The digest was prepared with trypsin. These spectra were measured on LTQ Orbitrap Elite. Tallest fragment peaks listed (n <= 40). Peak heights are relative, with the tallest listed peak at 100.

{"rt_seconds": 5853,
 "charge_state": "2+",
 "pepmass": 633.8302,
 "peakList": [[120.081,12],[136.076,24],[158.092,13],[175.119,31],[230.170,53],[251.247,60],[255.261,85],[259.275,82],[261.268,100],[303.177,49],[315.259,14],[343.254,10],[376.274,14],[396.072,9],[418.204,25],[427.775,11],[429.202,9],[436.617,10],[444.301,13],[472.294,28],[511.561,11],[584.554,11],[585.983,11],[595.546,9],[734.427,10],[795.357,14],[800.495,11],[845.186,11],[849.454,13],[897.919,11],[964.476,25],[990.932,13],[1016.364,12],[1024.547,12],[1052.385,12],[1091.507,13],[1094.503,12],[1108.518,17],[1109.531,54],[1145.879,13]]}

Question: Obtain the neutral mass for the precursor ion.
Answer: 1265.646 Da, from (m/z − 1.00728) × 2.

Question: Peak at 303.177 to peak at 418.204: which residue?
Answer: The two peaks differ by 115.027; this matches aspartate (D), residue mass 115.027.

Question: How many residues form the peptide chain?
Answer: Its length is 9 residues.

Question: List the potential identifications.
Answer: [TMT6plex]-LEYVDDAGR (prob. 0.99)

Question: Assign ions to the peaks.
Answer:
136.076 immonium Y
158.092 y1-NH3+
175.119 y1+
230.170 whole tag
303.177 y3+
315.259 a1+
343.254 b1+
418.204 y4+
444.301 a2+
472.294 b2+
734.427 b4+
795.357 y7+
849.454 b5+
964.476 b6+